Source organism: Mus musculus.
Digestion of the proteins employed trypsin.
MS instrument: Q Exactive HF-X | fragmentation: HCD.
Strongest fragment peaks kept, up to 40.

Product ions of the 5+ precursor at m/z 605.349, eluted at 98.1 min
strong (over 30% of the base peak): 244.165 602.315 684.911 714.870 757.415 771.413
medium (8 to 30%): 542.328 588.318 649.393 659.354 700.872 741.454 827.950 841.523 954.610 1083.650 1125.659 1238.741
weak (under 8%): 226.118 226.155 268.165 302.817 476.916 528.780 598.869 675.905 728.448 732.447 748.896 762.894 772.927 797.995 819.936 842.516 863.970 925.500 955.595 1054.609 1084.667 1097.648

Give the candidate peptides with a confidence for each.
* FQREERPLFPQILATIELLQRSLPK: 0.99

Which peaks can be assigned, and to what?
m/z 226.12: int(PQ)
m/z 226.16: y2-H2O
m/z 244.17: y2
m/z 476.92: b11 3+
m/z 528.78: b8 2+
m/z 542.33: y9 2+
m/z 598.87: y10 2+
m/z 602.32: b9 2+
m/z 649.39: y11 2+
m/z 675.91: y12-H2O 2+
m/z 684.91: y12 2+
m/z 714.87: b11 2+
m/z 732.45: y13-H2O 2+
m/z 741.45: y13 2+
m/z 762.89: b12-NH3 2+
m/z 771.41: b12 2+
m/z 798.00: y14 2+
m/z 827.95: b13 2+
m/z 841.52: y7
m/z 954.61: y8
m/z 1083.65: y9